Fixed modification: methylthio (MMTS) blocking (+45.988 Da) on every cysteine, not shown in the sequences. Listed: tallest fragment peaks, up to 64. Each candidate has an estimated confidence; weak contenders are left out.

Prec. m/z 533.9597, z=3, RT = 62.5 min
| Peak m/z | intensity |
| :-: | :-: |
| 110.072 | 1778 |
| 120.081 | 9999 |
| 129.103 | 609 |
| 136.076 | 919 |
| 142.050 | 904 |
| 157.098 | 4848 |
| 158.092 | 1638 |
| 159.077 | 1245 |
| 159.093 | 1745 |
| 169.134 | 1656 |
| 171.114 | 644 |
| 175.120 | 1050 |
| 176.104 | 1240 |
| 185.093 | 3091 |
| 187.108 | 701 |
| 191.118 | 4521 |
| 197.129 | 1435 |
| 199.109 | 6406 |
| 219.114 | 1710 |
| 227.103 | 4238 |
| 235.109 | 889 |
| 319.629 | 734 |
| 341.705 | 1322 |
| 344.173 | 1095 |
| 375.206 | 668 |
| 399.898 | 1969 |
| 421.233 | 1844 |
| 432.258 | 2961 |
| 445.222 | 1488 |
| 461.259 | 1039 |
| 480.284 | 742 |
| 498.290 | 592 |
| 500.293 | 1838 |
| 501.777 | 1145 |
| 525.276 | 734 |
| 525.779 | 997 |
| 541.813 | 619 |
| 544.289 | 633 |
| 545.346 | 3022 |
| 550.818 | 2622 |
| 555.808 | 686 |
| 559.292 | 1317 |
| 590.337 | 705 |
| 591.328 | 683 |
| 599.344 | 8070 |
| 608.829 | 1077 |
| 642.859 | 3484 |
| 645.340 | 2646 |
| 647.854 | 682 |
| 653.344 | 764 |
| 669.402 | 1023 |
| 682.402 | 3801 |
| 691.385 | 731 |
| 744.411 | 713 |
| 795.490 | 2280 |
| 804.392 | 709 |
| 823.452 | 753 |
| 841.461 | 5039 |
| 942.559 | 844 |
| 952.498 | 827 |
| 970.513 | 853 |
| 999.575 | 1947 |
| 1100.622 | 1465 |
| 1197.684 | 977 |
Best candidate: FAPSPTGFLHLGSLR
Match confidence: 99%
Other candidates: none found
Elemental formula: C75H114N20O19
Calculated mass: 1598.8569 Da
Share of listed intensity explained: 63%
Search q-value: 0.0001
Organism: Saccharomyces cerevisiae
Measured neutral mass: 1598.857 Da
Peak labels: 110.07 = H immonium; 120.08 = F immonium; 157.10 = internal PS-CO; 158.09 = y1-NH3+; 159.08 = internal TG; 171.11 = internal LG; 175.12 = y1+; 185.09 = internal PS; 191.12 = a2+; 199.11 = internal PT; 219.11 = b2+; 341.71 = y6++; 432.26 = y4+; 461.26 = y13+++; 500.29 = y9++; 541.81 = y10-H2O++; 545.35 = y5+; 550.82 = y10++; 590.34 = y11-H2O++; 599.34 = y11++; 642.86 = y12++; 653.34 = internal PTGFLH; 682.40 = y6+; 691.39 = y13++; 795.49 = y7+; 942.56 = y8+; 999.58 = y9+; 1100.62 = y10+; 1197.68 = y11+

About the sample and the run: Species of origin: Saccharomyces cerevisiae. Cleaved with trypsin.